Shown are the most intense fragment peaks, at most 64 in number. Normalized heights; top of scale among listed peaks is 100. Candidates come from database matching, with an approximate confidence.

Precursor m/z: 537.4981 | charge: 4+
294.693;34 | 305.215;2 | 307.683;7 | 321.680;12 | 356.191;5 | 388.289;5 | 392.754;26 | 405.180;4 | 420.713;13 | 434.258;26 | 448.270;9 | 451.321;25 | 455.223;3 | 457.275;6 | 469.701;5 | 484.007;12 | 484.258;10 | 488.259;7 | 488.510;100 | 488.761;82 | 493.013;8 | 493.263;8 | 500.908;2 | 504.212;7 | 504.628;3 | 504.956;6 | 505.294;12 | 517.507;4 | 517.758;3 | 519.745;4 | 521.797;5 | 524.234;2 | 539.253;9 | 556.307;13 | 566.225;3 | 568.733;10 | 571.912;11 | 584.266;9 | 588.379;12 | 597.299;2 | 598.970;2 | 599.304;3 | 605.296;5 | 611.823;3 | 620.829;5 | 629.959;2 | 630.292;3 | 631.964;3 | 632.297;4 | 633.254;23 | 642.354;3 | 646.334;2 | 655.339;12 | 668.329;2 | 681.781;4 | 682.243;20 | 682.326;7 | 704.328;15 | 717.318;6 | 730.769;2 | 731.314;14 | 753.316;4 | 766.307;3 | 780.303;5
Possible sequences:
#1 [TMTpro]-EAHS[Phospho]ES[Phospho]EEPVHK[TMTpro] (confidence 0.99)
Modifications: a TMTpro tag on the N-terminus, phosphorylation on S4, phosphorylation on S6 and a TMTpro tag on K12; Share of listed intensity explained: 50%; Backbone bonds with an ion: 11 of 11; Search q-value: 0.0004
Assignments: y(2)²⁺ 294.69, y(4)²⁺ 392.75, b(1) 434.26, y(1) 451.32, b(8)-H3PO4²⁺ 633.25, b(8)²⁺ 682.24, y(9)-H3PO4²⁺ 704.33, b(10)-H3PO4²⁺ 731.31, y(7)-H3PO4²⁺ 556.31, b(5)-H3PO4²⁺ 420.71, b(2) 505.29, y(2) 588.38, b(3)²⁺ 321.68, y(11)³⁺ 571.91, b(7)-H3PO4²⁺ 568.73, y(5)-H2O²⁺ 448.27, b(6)-H3PO4²⁺ 504.21, y(5)²⁺ 457.28, b(4)-H3PO4²⁺ 356.19, b(10)²⁺ 780.30, y(6)²⁺ 521.80, y(8)-H3PO4²⁺ 620.83, b(5)²⁺ 469.70, y(7)²⁺ 605.30, b(4)²⁺ 405.18, y(9)²⁺ 753.32, b(9)-H3PO4²⁺ 681.78, b(3) 642.35, b(11)³⁺ 566.23, b(9)²⁺ 730.77, whole tag 305.22

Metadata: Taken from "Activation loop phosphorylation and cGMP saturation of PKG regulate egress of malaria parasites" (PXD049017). Source species: Plasmodium falciparum 3D7. Conditions of this sample: strain: 3D7; material: schizonts; treatment: compound 2 for 2 h then washout for 15 min; extract: phosphopeptides (SMOAC TiO2 and Fe-NTA), high pH reversed-phase fraction; tmt mix: PKG-GFP control, pkg T695A and pkg T695E lines (rapamycin treated), 3 biological x 2 technical replicates; fraction: 4. The peptides result from digestion with trypsin. Tandem mass spectra were obtained on Orbitrap Eclipse by means of CID fragmentation.